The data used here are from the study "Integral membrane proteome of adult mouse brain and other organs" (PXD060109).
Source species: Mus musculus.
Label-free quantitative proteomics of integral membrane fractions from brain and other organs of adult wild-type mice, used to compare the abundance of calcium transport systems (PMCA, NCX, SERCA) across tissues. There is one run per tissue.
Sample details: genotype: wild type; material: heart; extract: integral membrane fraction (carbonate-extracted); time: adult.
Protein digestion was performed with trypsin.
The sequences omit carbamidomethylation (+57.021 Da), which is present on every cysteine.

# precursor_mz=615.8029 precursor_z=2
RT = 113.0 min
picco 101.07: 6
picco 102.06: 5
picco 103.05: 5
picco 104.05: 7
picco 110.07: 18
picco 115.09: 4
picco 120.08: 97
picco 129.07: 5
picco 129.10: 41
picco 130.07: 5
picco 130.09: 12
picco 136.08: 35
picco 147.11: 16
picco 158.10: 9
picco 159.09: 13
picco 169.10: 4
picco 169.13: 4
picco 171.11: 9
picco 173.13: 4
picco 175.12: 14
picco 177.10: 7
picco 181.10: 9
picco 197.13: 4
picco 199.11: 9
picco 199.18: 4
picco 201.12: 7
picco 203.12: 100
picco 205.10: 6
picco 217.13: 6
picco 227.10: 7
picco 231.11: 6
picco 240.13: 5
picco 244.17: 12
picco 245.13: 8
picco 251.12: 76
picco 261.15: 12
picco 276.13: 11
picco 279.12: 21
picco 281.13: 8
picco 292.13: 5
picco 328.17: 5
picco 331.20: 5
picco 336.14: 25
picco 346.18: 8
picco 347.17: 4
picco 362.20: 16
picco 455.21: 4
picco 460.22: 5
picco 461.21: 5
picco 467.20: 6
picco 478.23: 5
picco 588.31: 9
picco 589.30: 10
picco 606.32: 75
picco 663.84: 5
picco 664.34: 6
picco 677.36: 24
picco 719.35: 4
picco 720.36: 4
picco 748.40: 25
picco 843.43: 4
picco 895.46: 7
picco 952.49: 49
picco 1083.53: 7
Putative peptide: FMGFAAPFTNK
P(correct): 99%
Mods: none
Chemical formula: C59H83N13O14S
Calculated mass: 1229.5903 Da
Precursor mass error: +0.8 ppm
Protein: Coenzyme Q-binding protein COQ10 homolog B, mitochondrial (Coq10a, E9Q3H6)
Protein positions: 75-85
Protein's organism: Mus musculus
Neutral mass: 1229.591 Da
Stretches of unproven order: P7-F8
Matched peaks:
| m/z | ion |
|---|---|
| 120.08 | imm(F) |
| 251.12 | a2 |
| 606.32 | y5 |
| 952.49 | y9 |
| 129.10 | y1-H2O |
| 336.14 | b3 |
| 748.40 | y7 |
| 677.36 | y6 |
| 279.12 | b2 |
| 362.20 | y3 |
| 147.11 | y1 |
| 261.15 | y2 |
| 130.09 | y1-NH3 |
| 276.13 | internal-GFA |
| 589.30 | y5-NH3 |
| 588.31 | y5-H2O |
| 245.13 | internal-PF |
| 346.18 | internal-PFT |
| 1083.53 | y10 |
| 895.46 | y8 |
| 177.10 | internal-GF-CO |
| 104.05 | imm(M) |
| 205.10 | internal-GF |
| 217.13 | internal-PF-CO |
| 460.22 | internal-PFTN |
| 328.17 | internal-PFT-H2O |
| 240.13 | internal-AAP |
| 169.10 | internal-AP |
| 347.17 | internal-GFAA |